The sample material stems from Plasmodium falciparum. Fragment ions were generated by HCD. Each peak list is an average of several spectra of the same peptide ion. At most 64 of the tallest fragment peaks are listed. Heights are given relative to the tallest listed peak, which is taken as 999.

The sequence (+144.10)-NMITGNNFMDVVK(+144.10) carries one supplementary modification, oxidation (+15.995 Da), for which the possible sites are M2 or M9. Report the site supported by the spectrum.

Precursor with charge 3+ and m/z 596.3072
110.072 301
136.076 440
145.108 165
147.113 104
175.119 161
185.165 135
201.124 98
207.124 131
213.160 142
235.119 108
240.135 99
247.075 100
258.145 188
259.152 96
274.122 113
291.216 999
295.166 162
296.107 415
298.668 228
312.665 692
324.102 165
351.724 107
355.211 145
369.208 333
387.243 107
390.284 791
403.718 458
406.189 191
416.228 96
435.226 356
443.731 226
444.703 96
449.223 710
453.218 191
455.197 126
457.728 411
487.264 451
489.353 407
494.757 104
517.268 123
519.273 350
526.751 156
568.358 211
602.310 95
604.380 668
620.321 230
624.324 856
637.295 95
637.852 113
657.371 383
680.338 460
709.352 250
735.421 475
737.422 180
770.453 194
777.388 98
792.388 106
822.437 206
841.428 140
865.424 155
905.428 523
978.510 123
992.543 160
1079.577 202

M2 bears the modification, and the peptide is (+144.10)-NM(+15.99)ITGNNFMDVVK(+144.10). ion(s): b3 at 519.273, y5 at 735.421 and b7 at 905.428 | fits: M2 | does not fit: M9.

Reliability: 99%
Explained peaks:
145.11  cleaved tag
259.15  b1
291.22  y1
390.28  y2
406.19  b2
489.35  y3
519.27  b3
602.31  b4-H2O
604.38  y4
620.32  b4
735.42  y5
841.43  b7-CH4SO
905.43  b7